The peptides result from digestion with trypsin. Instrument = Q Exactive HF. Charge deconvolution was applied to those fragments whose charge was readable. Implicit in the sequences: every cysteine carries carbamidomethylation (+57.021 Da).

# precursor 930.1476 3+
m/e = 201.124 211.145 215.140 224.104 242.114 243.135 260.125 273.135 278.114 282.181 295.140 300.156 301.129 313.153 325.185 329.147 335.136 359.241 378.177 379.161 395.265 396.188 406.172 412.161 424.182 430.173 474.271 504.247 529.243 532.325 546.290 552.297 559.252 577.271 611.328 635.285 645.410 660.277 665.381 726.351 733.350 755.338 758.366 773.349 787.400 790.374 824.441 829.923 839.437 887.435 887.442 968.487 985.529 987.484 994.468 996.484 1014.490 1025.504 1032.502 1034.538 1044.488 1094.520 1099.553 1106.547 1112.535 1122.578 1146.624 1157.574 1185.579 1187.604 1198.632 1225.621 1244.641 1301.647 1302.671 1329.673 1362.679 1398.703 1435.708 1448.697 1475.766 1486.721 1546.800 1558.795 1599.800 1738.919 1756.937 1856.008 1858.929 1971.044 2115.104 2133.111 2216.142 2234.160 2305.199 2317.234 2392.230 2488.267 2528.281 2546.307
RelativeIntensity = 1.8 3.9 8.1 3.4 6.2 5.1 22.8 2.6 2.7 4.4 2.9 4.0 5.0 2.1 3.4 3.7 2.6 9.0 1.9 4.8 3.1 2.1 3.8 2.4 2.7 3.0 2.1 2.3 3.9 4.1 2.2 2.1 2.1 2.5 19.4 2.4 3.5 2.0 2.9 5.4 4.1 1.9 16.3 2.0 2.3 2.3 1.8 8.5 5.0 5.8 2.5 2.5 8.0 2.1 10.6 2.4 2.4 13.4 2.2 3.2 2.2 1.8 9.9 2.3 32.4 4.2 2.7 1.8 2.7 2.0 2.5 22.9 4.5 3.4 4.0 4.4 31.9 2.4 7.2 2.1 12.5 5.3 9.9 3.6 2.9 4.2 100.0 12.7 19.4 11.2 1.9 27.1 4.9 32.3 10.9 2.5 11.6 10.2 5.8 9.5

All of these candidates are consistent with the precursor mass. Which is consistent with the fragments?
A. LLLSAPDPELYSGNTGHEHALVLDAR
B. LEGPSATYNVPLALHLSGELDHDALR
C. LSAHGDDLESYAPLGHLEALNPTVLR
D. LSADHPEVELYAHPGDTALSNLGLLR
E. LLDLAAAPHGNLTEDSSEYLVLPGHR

The answer is B. The counts of b and y ions that match are 2 for A, 23 for B, 1 for C, 1 for D and 0 for E.

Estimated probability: 0.99
Assigned peaks: LS internal = 201.124; PL internal = 211.145; a2 = 215.140; GPS-18 internal = 224.104; GPS internal = 242.114; b2 = 243.135; SAT internal = 260.125; YN internal = 278.114; PLA internal = 282.181; b3 = 300.156; GPSA internal = 313.153; y3 = 359.241; TYN internal = 379.161; PLAL internal = 395.265; y4 = 474.271; y9-18(2+) = 504.247; PLALH internal = 532.325; y5 = 611.328; PLALHL internal = 645.410; y6 = 726.351; y7 = 839.437; y8 = 968.487; y18(2+) = 985.529; b10-18 = 1014.490; y9 = 1025.504; b10 = 1032.502; y10-18 = 1094.520; y10 = 1112.535; y22-18(2+) = 1187.604; y11 = 1225.621; y25-17(2+) = 1329.673; y12 = 1362.679; y13 = 1475.766; y14 = 1546.800; y16-18 = 1738.919; y16 = 1756.937; y17 = 1856.008; y19-18 = 2115.104; y19 = 2133.111; y20-18 = 2216.142; y20 = 2234.160; y21 = 2305.199; y22 = 2392.230; y24-18 = 2528.281; y24 = 2546.307